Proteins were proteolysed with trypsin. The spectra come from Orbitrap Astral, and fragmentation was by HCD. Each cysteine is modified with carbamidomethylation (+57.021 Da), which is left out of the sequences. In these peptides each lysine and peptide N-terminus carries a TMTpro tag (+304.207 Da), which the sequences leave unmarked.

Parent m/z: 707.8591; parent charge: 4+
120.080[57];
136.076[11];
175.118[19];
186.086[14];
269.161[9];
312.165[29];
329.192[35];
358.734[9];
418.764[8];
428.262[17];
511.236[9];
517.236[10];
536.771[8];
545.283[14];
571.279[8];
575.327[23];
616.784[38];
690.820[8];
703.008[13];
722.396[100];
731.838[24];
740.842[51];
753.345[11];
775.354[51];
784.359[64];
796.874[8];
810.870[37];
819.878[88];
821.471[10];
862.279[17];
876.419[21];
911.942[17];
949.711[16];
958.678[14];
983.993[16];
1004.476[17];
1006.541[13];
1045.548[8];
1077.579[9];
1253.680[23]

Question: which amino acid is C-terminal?
Arginine (R).

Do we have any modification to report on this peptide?
The answer is no.

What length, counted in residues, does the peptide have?
Its length is 22 residues.

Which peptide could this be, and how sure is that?
1. DRYDAFCFTSALAGQVFFVPGR (0.99)

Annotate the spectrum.
y6 722.396 | b11^2 819.878 | b10^2 784.359 | Imm-F 120.080 | b9^2 740.842 | b10-H2O^2 775.354 | b7^2 616.784 | b11-H2O^2 810.870 | y3 329.192 | y3-NH3 312.165 | b9-H2O^2 731.838 | y5 575.327 | b12^2 876.419 | y1 175.118 | b13^2 911.942 | y4 428.262 | b15^2 1004.476 | GQ internal 186.086 | y9 1006.541 | Imm-Y 136.076 | y7 821.471 | y10 1077.579 | b6^2 536.771

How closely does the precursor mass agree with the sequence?
The mass error is -0.1 ppm, as the calculated m/z is 707.8592.

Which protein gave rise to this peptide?
Hyaluronan and proteoglycan link protein 2 (HAPLN2, Q9GZV7), residues 234 to 255.

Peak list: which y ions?
y1, y3, y4, y5, y6, y7, y9 and y10.